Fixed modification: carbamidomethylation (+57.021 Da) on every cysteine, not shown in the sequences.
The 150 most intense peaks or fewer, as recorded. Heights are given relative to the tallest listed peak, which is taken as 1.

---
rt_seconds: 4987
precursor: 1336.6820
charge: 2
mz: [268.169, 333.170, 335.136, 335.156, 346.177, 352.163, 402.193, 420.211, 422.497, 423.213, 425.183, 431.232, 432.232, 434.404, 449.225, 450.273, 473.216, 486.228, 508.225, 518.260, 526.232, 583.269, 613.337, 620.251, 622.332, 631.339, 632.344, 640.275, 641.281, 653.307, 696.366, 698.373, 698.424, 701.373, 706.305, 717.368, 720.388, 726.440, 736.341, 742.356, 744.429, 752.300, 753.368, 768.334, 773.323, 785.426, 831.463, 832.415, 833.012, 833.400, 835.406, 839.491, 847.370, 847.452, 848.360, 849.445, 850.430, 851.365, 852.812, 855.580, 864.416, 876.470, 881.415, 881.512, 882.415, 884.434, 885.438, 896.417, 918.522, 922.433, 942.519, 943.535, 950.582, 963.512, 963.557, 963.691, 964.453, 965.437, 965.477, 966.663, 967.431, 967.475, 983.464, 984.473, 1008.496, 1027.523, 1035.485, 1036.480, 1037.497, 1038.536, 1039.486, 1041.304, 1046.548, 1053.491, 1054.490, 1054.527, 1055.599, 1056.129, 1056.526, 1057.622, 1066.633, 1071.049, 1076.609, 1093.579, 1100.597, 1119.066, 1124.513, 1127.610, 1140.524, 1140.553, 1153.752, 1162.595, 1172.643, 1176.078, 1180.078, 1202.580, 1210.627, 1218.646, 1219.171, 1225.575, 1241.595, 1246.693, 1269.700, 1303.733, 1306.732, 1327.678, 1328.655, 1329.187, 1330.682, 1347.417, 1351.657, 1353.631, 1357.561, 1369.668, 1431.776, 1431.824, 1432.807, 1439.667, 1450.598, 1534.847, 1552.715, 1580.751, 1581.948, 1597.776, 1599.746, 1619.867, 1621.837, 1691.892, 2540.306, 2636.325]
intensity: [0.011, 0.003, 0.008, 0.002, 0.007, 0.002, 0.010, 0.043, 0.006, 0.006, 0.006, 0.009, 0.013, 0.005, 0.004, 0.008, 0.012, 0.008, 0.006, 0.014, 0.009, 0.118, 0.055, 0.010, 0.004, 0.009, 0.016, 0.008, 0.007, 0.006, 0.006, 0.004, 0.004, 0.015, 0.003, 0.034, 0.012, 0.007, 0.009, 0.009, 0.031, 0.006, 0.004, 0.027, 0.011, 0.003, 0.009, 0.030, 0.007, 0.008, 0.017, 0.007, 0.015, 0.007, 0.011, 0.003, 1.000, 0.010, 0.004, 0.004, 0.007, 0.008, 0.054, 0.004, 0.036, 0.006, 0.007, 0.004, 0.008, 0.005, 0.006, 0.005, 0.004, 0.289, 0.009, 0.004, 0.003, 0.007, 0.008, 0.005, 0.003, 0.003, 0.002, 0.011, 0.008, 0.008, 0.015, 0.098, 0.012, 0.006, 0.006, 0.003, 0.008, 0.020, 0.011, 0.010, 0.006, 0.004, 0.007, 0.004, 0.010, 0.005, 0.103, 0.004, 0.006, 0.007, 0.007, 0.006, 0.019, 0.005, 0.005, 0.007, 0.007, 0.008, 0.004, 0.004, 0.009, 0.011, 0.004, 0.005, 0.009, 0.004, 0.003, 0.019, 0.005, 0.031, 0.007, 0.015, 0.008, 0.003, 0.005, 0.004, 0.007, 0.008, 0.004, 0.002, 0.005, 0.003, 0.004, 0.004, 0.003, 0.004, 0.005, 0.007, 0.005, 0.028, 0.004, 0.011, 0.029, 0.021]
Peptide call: NTYFNQITASTQGGLIIPGIYSLSN
Probability: 90%
Formula: C120H186N30O39
Precursor mass error: +0.0 ppm
Share of listed intensity explained: 71%
Bonds covered: 17 of 24
Protein: SusC-like TonB-dependent receptor (Fjoh_0403, A5FMY7)
Protein positions: 592-616
Organism: Flavobacterium johnsoniae
Order taken from the database: N1-F4, T8-A9, G14-L15, S22-S24
Assignments:
mz,ion
420.211,y4
583.269,y5
696.366,y6
753.368,y7
850.430,y8
963.512,y9
1076.609,y10
1246.693,y12
1303.733,y13
1431.776,y14
1619.867,y16
526.232,b4
640.275,b5
768.334,b6
881.415,b7
1053.491,b9
1140.524,b10
1241.595,b11
2540.306,b24
402.193,y4-18
736.341,y7-17
832.415,y8-18
833.400,y8-17
1172.643,y11-17
508.225,b4-18
964.453,b8-18
965.437,b8-17
1035.485,b9-18
1036.480,b9-17
1327.678,precursor-18^2+
425.183,YFN internal
431.232,PGIY internal
518.260,PGIYS internal
882.415,b7 13C
1054.490,b9 13C

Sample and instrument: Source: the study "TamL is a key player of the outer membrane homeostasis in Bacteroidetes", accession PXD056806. Derived from Flavobacterium johnsoniae. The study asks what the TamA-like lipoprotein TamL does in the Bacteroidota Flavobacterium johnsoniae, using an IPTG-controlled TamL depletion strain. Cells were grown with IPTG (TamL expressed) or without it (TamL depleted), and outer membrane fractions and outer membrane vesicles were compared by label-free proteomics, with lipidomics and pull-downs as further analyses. Conditions of this sample: medium: CYE medium. The proteins had been digested by trypsin. Analysis was carried out on timsTOF Pro.